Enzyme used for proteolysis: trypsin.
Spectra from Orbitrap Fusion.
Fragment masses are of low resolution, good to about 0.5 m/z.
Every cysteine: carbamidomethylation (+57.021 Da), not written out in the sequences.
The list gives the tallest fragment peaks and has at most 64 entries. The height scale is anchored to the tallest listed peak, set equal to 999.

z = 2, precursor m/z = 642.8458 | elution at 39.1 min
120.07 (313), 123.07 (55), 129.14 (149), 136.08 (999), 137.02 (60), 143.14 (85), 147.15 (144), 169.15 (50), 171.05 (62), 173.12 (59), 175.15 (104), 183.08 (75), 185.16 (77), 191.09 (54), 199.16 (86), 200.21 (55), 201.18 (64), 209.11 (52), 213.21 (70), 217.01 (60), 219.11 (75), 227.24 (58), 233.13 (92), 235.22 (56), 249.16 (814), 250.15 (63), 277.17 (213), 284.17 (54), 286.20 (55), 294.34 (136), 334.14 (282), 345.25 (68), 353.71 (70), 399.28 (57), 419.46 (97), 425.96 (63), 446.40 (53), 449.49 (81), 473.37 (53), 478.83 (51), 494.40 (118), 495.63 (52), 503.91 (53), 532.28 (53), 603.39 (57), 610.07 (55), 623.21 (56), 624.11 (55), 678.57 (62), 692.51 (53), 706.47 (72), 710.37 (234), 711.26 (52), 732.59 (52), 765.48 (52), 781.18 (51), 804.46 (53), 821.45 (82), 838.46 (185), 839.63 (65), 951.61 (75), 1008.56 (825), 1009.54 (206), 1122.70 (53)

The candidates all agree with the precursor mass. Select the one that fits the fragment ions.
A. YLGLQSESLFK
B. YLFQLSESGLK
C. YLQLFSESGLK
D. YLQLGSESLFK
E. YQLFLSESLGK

YLGLQSESLFK, listed as A. A count of matched b and y ions gives 11 for A, 3 for B, 3 for C, 7 for D and 1 for E.

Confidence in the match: confident, 99%
Explained peaks:
* 1008.56 = y9
* 249.16 = a2
* 120.07 = Imm-F
* 334.14 = b3
* 710.37 = y6
* 277.17 = b2
* 1009.54 = y9 iso1
* 838.46 = y7
* 129.14 = y1-H2O
* 147.15 = y1
* 294.34 = y2
* 494.40 = y4
* 821.45 = y7-NH3
* 951.61 = y8
* 839.63 = y7 iso1
* 711.26 = y6 iso1